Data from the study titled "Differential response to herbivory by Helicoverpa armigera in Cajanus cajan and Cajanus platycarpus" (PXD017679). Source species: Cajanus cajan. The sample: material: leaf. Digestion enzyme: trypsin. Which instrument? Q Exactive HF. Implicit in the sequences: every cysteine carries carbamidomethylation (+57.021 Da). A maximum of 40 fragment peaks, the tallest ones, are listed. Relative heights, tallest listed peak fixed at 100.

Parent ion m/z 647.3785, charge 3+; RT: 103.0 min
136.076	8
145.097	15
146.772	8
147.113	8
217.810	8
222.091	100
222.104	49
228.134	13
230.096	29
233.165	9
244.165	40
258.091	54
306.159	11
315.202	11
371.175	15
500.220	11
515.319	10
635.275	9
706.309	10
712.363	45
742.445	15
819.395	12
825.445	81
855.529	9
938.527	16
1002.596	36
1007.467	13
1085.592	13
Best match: KGVPESNIIFLNLISAPK, 0.99
Modified residues: none
Monoisotopic mass: 1939.1142 Da
Mass error: -0.3 ppm
Share of listed intensity explained: 45%
Backbone bonds with an ion: 9 of 17
Protein match: Uridine kinase (KK1_023378, A0A151T1L4)
Protein positions: 404-421
Organism: Cajanus cajan
Measured neutral mass: 1939.114 Da
Order not fixed by the main ion series: K1-N7, N12-L13, I14-S15
Ion assignments: y1 147.113 | internal NI 228.134 | y2 244.165 | y3 315.202 | y5 515.319 | b7 712.363 | y7 742.445 | b8 825.445 | y8 855.529 | b9 938.527 | y9 1002.596 | b10 1085.592